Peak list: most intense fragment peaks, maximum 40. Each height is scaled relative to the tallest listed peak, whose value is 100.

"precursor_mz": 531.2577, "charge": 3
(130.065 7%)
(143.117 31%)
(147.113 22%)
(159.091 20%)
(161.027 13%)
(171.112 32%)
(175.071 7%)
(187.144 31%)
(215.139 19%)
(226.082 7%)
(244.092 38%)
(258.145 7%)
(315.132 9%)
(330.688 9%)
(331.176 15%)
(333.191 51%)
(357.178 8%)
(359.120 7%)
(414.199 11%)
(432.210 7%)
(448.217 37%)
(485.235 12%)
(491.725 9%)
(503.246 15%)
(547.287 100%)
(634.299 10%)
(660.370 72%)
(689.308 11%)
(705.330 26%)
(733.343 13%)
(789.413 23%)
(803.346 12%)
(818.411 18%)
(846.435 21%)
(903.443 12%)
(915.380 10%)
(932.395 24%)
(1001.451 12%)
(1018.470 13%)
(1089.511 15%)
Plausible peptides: {"VASSSAADNEIVDWK": 0.99}
PTMs: none | Monoisotopic mass: 1590.7526 Da | Precursor error: -0.8 ppm | Explained intensity: 74% | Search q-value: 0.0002 | From protein: Pre-mRNA-splicing factor cwf28 (cwf28, O43031) | Protein positions: 99-113 | Taxon: Schizosaccharomyces pombe | Order taken from the database: V1-A2
Fragment assignments: 147.113 y1, 333.191 y2, 448.217 y3, 547.287 y4, 660.370 y5, 330.688 y5(2+), 789.413 y6, 1018.470 y8, 1089.511 y9, 171.112 b2, 258.145 b3, 432.210 b5, 503.246 b6, 689.308 b8, 803.346 b9, 932.395 b10, 1001.451 y8-NH3, 414.199 b5-H2O, 485.235 b6-H2O, 143.117 a2, 175.071 SS internal, 226.082 NE-H2O internal, 244.092 NE internal, 357.178 NEI internal, 359.120 DNE internal, 159.091 imm. W

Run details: Material from Schizosaccharomyces pombe was analysed. Proteins were subjected to digestion with trypsin. For these measurements the instrument was LTQ Orbitrap Elite and fragmentation was done by HCD.